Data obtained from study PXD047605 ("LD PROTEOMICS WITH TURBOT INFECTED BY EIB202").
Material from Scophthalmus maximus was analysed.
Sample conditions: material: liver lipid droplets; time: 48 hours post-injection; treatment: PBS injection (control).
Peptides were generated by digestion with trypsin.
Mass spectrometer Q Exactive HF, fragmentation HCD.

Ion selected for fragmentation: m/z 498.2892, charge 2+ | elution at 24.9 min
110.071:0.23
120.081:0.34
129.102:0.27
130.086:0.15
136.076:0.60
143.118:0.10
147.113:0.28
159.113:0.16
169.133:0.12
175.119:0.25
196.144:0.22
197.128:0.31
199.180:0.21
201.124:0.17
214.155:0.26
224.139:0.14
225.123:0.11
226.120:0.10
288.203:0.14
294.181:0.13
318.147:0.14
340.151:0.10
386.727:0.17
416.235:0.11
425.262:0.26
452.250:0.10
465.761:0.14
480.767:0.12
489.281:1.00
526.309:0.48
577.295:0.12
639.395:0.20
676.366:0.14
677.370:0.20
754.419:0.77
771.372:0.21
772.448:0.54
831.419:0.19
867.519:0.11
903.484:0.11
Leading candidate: QLDLTHLR (0.90)
Calculated monoisotopic mass: 994.5560 Da; Mass error: +7.9 ppm; Intensity explained: 42%; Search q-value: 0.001; Precursor neutral mass: 994.564 Da; Residues whose order the peaks leave open: Q1-L2
Fragment assignments: 175.12 = y1 | 288.20 = y2 | 425.26 = y3 | 526.31 = y4 | 639.40 = y5 | 754.42 = y6 | 224.14 = b2-H2O | 225.12 = b2-NH3 | 340.15 = b3-NH3 | 452.25 = b4-H2O | 214.16 = a2 | 489.28 = precursor-H2O²⁺ | 110.07 = H immonium